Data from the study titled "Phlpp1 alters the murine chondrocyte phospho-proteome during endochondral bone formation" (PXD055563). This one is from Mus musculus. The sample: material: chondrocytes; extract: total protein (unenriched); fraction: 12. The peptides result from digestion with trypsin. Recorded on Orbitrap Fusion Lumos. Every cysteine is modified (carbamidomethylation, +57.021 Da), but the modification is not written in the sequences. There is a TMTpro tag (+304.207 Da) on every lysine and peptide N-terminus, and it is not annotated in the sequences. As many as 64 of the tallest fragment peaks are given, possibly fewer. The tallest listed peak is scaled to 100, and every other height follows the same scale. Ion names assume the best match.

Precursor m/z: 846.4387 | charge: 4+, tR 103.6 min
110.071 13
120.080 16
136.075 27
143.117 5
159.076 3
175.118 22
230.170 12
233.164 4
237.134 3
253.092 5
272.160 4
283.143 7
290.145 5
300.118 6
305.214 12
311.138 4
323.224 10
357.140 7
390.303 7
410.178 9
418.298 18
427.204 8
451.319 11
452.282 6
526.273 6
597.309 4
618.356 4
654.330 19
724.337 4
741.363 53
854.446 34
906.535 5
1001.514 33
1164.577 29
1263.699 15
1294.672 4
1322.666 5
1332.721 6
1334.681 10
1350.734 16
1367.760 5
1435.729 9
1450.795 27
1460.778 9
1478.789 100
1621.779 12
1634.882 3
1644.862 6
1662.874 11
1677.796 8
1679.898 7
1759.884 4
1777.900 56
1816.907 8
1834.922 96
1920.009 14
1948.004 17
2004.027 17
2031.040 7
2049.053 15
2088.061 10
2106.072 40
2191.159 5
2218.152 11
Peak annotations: 110.071 is imm. H, 120.080 is imm. F, 136.075 is imm. Y, 159.076 is int(TG), 175.118 is y1, 237.134 is int(VH), 253.092 is int(HD), 272.160 is int(GIT), 283.143 is int(YF-28), 290.145 is y2, 300.118 is int(PSD), 305.214 is cleaved tag, 311.138 is int(YF), 357.140 is int(PSDG), 410.178 is y3-17, 427.204 is y3, 452.282 is b1, 526.273 is y4, 597.309 is y5, 654.330 is y6, 724.337 is y7-17, 741.363 is y7, 854.446 is y8, 906.535 is b5-17, 1001.514 is y9, 1164.577 is y10, 1263.699 is b8, 1332.721 is b9-18, 1334.681 is y12, 1350.734 is b9, 1435.729 is y13, 1450.795 is a10, 1460.778 is b10-18, 1478.789 is b10, 1634.882 is a12, 1644.862 is b12-18, 1662.874 is b12, 1759.884 is b13-18, 1777.900 is b13, 1816.907 is b14-18, 1834.922 is b14, 1920.009 is a15, 1948.004 is b15, 2031.040 is b16-18, 2049.053 is b16, 2088.061 is b17-18, 2106.072 is b17
Call: FTTIRPNESQPSDGITGLYFLSGAVHDR (99%)
Molecular formula: C144[13C]7H233N39[15N]2O47
Bond coverage: 20 of 27
Source protein: WD repeat-containing protein 43 (Wdr43, Q6ZQL4)
Organism: Mus musculus
Order not shown by the fragments: T2-E8, P11-S12